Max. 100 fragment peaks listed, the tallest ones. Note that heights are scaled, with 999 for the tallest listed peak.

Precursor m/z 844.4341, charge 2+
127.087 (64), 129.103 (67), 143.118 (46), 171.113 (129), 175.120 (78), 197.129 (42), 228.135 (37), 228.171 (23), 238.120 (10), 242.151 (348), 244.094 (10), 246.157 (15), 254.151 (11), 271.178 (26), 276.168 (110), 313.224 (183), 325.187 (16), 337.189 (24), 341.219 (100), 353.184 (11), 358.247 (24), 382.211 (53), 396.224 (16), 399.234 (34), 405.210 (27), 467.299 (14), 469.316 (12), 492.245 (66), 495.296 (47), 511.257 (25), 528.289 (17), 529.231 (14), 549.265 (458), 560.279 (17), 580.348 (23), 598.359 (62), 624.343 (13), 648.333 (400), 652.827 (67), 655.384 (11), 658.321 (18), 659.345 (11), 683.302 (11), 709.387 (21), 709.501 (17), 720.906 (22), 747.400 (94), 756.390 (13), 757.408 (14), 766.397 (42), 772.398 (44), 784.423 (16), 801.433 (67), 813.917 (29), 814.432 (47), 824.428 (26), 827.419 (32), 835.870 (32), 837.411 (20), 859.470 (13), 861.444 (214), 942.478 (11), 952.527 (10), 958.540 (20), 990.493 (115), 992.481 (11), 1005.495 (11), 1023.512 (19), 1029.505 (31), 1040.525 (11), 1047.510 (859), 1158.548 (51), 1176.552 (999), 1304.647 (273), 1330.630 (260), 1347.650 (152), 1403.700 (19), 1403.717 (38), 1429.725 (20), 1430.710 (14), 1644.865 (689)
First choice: IGAVK(+43.01)EGENVVGSETR - 90%
Modified residues: carbamylation on K5; Monoisotopic mass: 1686.8537 Da; Precursor mass error: -0.0 ppm; Protein match: Protein RecA (recA, A0AB37VF55); Measured neutral mass: 1686.854 Da
Labelled peaks: 175.12 [y1], 276.17 [y2], 405.21 [y3], 492.25 [y4], 549.27 [y5], 648.33 [y6], 747.40 [y7], 861.44 [y8], 990.49 [y9], 1047.51 [y10], 1176.55 [y11], 1347.65 [y12], 171.11 [b2], 242.15 [b3], 341.22 [b4], 1029.51 [y10-H2O], 1158.55 [y11-H2O], 1330.63 [y12-NH3], 495.30 [b5-NH3], 624.34 [b6-NH3], 1023.51 [b10-NH3], 143.12 [a2], 313.22 [a4], 228.14 [int. GAV], 244.09 [int. EN], 271.18 [int. VK(+43.01)], 399.23 [int. GAVK(+43.01)]

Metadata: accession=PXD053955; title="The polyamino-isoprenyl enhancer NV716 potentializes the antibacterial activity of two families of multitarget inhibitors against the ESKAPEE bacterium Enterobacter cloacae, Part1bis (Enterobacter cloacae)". Biological source: Enterobacter cloacae. Conditions of this sample: strain: ATCC 23355; material: cell lysate; extract: streptavidin enrichment of click-labelled proteins. The peptides come from proteins digested with trypsin. Acquisition was done on Q Exactive Plus. Fragment m/z values are singly charged equivalents where a charge could be assigned, and as recorded otherwise.